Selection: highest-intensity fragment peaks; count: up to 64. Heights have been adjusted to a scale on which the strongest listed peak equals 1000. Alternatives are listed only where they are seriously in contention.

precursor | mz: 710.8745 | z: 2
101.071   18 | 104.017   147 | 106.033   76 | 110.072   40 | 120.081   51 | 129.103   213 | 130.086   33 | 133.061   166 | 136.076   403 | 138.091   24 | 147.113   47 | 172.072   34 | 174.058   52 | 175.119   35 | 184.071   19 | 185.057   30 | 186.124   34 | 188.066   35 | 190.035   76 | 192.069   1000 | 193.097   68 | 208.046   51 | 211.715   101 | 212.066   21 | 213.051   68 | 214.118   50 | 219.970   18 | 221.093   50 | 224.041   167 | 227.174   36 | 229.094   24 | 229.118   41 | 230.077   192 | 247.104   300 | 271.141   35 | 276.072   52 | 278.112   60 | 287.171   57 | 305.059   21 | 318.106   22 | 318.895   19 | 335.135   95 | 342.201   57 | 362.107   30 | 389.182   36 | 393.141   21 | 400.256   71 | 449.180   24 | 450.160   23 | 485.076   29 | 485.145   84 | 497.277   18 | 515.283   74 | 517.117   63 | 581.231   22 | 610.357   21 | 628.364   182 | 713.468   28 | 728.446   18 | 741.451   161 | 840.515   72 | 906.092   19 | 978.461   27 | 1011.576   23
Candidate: TGKLDLIVNGYNN
Assignment confidence: 0.99
Lower-ranked matches: nothing close
Modifications: none
Protein match: Putative carbonic anhydrase YtiB (ytiB, O34872)
Residues: 175-187
Observed mass: 1419.734 Da
Residues whose order the peaks leave open: T1-K3, N9-G10
Ions assigned: y1 at 133.061, y2 at 247.104, y5 at 581.231, b3 at 287.171, b4 at 400.256, b5 at 515.283, b6 at 628.364, b7 at 741.451, b8 at 840.515, b10 at 1011.576, y2-18 at 229.094, y2-17 at 230.077, y3-17 at 393.141, y4-18 at 449.180, y4-17 at 450.160, b5-18 at 497.277, b6-18 at 610.357, internal VNG at 271.141, internal NGY at 335.135, internal LDL at 342.201, immonium Y at 136.076

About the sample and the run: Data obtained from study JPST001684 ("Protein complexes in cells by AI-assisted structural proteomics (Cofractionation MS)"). The sample was taken from Bacillus subtilis subsp. subtilis str. 168. Recorded for this sample: strain: 168. Protease used: trypsin. The instrument in this experiment was Q Exactive.